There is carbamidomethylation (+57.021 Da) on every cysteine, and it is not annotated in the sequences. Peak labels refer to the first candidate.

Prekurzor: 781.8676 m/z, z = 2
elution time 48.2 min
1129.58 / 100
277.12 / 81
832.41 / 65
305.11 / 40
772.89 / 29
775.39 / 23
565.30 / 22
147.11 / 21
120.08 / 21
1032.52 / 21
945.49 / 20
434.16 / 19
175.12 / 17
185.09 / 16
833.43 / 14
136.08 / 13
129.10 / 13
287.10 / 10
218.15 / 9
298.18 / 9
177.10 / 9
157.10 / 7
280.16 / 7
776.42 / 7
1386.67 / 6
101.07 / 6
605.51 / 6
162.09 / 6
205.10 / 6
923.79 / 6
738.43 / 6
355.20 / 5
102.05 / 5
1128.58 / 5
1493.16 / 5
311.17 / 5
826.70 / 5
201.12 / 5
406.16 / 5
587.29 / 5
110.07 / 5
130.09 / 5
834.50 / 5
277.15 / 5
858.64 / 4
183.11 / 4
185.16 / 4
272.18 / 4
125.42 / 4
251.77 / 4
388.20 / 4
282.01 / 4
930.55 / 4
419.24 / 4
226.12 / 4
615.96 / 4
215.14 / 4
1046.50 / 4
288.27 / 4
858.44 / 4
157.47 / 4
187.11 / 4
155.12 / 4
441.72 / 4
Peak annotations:
- 175.12: y1 +R
- 419.24: y3 +PF
- 775.39: y6 +PVC
- 388.20: y6++
- 832.41: y7 +G
- 945.49: y8 +L
- 1129.58: y10 +PS
- 565.30: y10++
- 305.11: b2 +[Acetyl]-DF
- 434.16: b3 +E
- 287.10: b2-H2O
- 277.12: a2
- 406.16: a3
- 157.10: internal-PS-CO
- 183.11: internal-SL-H2O
- 185.09: internal-PS
- 201.12: internal-SL
- 280.16: internal-PSL-H2O
- 298.18: internal-PSL
- 355.20: internal-PSLG
- 102.05: imm(E)
- 120.08: imm(F)
Peptide call: [Acetyl]-DFEPSLGPVCPFR
Confidence in the match: high
Modified residues: acetylation on the N-terminus
Formula: C71H103N17O21S
Theoretical neutral mass: 1561.7235 Da
Precursor mass error: -1.8 ppm
Matched intensity: 63%
Bonds covered: 7 of 12
Source protein: Decorin (DCN, P07585)

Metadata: Organism(s): Homo sapiens. The protease used was trypsin. The experiment used HCD for fragmentation.